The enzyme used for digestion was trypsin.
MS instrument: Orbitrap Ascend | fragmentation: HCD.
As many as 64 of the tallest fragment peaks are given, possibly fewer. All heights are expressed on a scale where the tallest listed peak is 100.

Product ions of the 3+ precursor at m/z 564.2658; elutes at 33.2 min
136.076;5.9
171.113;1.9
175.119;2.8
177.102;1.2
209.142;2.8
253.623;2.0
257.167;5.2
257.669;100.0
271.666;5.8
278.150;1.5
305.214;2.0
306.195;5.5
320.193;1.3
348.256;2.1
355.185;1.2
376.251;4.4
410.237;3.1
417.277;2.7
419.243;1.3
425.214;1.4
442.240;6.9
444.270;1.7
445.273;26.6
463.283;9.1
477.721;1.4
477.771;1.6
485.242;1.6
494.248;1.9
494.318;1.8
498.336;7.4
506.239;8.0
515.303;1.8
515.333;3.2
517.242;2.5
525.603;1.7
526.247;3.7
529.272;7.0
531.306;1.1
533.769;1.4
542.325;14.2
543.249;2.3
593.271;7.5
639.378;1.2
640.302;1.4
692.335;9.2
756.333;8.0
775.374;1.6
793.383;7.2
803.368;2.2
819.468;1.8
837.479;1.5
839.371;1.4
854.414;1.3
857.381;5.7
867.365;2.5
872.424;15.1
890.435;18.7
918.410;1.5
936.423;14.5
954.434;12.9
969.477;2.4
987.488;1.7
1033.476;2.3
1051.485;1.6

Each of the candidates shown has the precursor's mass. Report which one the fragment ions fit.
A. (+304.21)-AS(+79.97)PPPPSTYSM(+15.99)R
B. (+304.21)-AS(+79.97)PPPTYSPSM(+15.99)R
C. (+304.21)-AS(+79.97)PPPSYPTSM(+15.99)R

Best fit: B
The b and y ions that match come to 9 for A, 13 for B and 9 for C.

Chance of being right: 0.99
Explained peaks:
ion	m/z
y1	175.12
y4	506.24
y4²⁺	253.62
y5	593.27
y6	756.33
y7	857.38
y8	954.43
y8²⁺	477.72
y9	1051.49
y9²⁺	526.25
b1	376.25
b2	543.25
b3	640.30
y4-CH4SO	442.24
y5-CH4SO	529.27
y6-CH4SO	692.34
y7-CH4SO	793.38
y7-H2O	839.37
y8-CH4SO	890.44
y8-H2O	936.42
y9-CH4SO	987.49
y9-H2O	1033.48
y9-CH4SO²⁺	494.25
y9-H2O²⁺	517.24
b2-H3PO4	445.27
b3-H3PO4	542.33
b4-H3PO4	639.38
b6-H3PO4	837.48
a1	348.26
Y immonium	136.08
intact tag	305.21